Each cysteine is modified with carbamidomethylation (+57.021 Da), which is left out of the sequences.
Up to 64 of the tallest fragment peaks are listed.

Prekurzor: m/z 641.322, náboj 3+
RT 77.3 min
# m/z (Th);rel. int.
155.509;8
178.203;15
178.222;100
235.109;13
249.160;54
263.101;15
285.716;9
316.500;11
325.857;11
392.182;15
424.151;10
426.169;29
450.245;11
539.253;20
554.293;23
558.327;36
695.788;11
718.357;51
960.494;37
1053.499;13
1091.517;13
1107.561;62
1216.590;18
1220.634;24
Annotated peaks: 235.109 = DF-CO internal, 249.160 = a2+, 263.101 = DF internal, 392.182 = b3+, 426.169 = YDF internal, 539.253 = b4+, 554.293 = y8++, 558.327 = y5+, 718.357 = y6+, 960.494 = y7+, 1107.561 = y8+, 1220.634 = y9+
Match: LYDFYLFK[GG]CPQSVK
Confidence: 0.99
Mods: a diglycine remnant of ubiquitin on K8
Chemical formula: C91H132N20O24S
Calculated monoisotopic mass: 1920.9444 Da
Matched intensity: 62%
Bond coverage: 7 of 13
Protein match: Transcriptional regulator QRICH1 (QRICH1, Q2TAL8)
Residues: 705-718
Species: Homo sapiens
Measured neutral mass: 1920.944 Da

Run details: The sample comes from Homo sapiens. Experimental condition: strain: HEK293T; material: cells; genotype: mysterin RING finger and ATPase mutant (H4014N/K2426A/K2775A) overexpression; extract: K-ε-GG ubiquitin remnant peptide enrichment. Cleaved with trypsin. Instrument: Orbitrap Fusion Lumos (fragmentation by HCD).